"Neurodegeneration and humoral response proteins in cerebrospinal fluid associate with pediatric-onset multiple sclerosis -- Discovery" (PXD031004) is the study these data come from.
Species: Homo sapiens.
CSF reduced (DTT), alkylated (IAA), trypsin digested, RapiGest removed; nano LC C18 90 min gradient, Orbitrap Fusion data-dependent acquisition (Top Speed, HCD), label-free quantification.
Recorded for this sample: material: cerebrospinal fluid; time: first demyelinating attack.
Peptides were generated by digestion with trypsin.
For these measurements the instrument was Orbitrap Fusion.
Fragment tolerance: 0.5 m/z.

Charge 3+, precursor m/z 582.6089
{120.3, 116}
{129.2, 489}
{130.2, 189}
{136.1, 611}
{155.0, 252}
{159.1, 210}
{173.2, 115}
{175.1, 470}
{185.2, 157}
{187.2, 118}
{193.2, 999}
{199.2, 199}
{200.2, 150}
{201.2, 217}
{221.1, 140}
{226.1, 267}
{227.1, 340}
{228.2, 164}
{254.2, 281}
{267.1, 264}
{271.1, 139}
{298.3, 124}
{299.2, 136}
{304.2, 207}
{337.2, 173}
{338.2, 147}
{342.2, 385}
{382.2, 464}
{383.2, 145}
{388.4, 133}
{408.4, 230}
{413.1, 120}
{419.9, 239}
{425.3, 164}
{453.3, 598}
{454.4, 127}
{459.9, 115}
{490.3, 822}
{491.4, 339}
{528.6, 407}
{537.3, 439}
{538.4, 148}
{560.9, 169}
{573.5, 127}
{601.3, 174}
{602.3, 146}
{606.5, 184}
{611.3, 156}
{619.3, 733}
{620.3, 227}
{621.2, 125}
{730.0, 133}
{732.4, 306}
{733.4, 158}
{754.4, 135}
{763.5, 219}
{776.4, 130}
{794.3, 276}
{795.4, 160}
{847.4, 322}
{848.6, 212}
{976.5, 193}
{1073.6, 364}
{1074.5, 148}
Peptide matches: {"GYPGVQAPEDLEWER": "99%"}
Modifications: none; Formula: C78H112N20O26; Theoretical neutral mass: 1744.8057 Da; Matched intensity: 44%; Backbone bonds with an ion: 9 of 14; From protein: Secretogranin-1 (CHGB, P05060)
Labelled peaks:
{120.3, 116} (?)
{129.2, 489} (?)
{130.2, 189} (?)
{136.1, 611} (Y immonium)
{155.0, 252} (?)
{159.1, 210} (W immonium)
{173.2, 115} (?)
{175.1, 470} (y1+)
{185.2, 157} (?)
{187.2, 118} (?)
{193.2, 999} (a2+)
{199.2, 199} (?)
{200.2, 150} (?)
{201.2, 217} (?)
{221.1, 140} (b2+)
{226.1, 267} (?)
{227.1, 340} (?)
{228.2, 164} (?)
{254.2, 281} (?)
{267.1, 264} (?)
{271.1, 139} (?)
{298.3, 124} (?)
{299.2, 136} (?)
{304.2, 207} (y2+)
{337.2, 173} (b7++)
{338.2, 147} (?)
{342.2, 385} (?)
{382.2, 464} (?)
{383.2, 145} (?)
{388.4, 133} (?)
{408.4, 230} (?)
{413.1, 120} (?)
{419.9, 239} (?)
{425.3, 164} (?)
{453.3, 598} (?)
{454.4, 127} (?)
{459.9, 115} (?)
{490.3, 822} (y3+)
{491.4, 339} (y3+ M+1)
{528.6, 407} (?)
{537.3, 439} (y8++)
{538.4, 148} (?)
{560.9, 169} (?)
{573.5, 127} (?)
{601.3, 174} (y4-H2O+)
{602.3, 146} (?)
{606.5, 184} (?)
{611.3, 156} (?)
{619.3, 733} (y4+)
{620.3, 227} (y4+ M+1)
{621.2, 125} (?)
{730.0, 133} (?)
{732.4, 306} (y5+)
{733.4, 158} (y5+ M+1)
{754.4, 135} (?)
{763.5, 219} (y13++)
{776.4, 130} (?)
{794.3, 276} (?)
{795.4, 160} (?)
{847.4, 322} (y6+)
{848.6, 212} (?)
{976.5, 193} (y7+)
{1073.6, 364} (y8+)
{1074.5, 148} (y8+ M+1)